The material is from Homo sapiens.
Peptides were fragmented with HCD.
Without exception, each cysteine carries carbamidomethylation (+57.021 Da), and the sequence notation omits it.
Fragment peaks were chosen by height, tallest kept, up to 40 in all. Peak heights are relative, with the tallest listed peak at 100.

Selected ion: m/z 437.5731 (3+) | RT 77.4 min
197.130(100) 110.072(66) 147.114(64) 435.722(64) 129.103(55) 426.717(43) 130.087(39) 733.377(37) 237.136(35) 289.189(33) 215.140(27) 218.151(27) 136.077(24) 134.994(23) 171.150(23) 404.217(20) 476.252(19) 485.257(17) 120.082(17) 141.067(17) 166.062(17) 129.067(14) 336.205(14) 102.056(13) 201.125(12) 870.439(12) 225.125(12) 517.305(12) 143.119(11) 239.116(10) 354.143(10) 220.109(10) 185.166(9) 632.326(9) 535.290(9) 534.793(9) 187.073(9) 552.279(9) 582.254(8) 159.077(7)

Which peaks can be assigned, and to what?
147.114 y1, 218.151 y2, 289.189 y3, 404.217 y4, 517.305 y5, 632.326 y6, 733.377 y7, 870.439 y8, 435.722 y8++, 485.257 y9++, 534.793 y10++, 129.103 y1-H2O, 130.087 y1-NH3, 201.125 y2-NH3, 426.717 y8-H2O++, 476.252 y9-H2O++, 225.125 b2-H2O, 102.056 a1, 215.140 a2, 159.077 internal DA-CO, 187.073 internal DA, 237.136 internal VH, 239.116 internal HT, 336.205 internal VVH, 354.143 internal HTD, 110.072 imm(H), 535.290 y10++ M+1

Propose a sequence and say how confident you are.
ELVVHTDIDAAK
Confidence: secure, 99%

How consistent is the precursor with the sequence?
The expected m/z is 437.5699, making the error +7.4 ppm.

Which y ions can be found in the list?
y1, y2, y3, y4, y5, y6, y7, y8, y9 and y10.